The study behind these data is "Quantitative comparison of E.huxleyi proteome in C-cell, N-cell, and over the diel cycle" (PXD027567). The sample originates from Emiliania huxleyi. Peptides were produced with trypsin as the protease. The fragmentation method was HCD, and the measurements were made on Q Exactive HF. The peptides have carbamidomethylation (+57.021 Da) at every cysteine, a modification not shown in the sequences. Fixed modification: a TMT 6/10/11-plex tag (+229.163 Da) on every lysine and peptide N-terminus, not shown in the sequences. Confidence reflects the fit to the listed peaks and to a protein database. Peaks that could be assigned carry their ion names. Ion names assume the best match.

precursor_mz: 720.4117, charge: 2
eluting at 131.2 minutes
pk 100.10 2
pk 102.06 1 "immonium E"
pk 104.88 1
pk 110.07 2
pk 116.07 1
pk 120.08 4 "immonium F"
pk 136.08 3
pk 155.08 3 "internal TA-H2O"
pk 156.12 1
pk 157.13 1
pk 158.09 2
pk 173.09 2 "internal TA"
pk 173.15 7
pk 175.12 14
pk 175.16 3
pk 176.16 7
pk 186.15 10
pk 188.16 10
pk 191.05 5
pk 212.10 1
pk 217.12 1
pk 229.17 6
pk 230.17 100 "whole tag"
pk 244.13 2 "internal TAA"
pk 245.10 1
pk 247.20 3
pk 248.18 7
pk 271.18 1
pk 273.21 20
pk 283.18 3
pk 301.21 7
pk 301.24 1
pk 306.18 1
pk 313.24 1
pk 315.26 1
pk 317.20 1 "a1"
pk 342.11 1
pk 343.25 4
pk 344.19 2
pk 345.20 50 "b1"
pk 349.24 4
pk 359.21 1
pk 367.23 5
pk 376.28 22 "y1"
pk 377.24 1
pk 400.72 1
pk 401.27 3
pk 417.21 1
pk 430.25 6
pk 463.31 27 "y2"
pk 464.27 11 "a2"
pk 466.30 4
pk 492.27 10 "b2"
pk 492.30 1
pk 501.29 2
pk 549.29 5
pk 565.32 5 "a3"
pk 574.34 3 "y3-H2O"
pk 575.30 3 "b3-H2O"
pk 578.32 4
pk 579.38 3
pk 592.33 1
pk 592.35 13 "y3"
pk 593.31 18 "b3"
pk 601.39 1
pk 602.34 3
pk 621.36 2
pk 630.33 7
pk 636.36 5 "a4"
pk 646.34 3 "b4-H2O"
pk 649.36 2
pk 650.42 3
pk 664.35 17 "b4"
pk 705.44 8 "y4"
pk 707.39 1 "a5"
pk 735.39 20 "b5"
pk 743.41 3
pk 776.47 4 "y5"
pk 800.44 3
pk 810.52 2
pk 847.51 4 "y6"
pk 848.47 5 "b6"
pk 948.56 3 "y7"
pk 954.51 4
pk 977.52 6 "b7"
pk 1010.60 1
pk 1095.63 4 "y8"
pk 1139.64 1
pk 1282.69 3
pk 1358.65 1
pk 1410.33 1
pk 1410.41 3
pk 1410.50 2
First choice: DFTAAIESK - 0.99
Modifications: only the fixed ones | Molecular formula: C59[13C]8H108N12[15N]2O20 | Share of listed intensity explained: 62% | Bonds covered: 8 of 8 | Source protein: Prohibitin (EMIHUDRAFT_63063, R1FPT0) | Protein positions: 169-177 | Residues the ladder does not order: none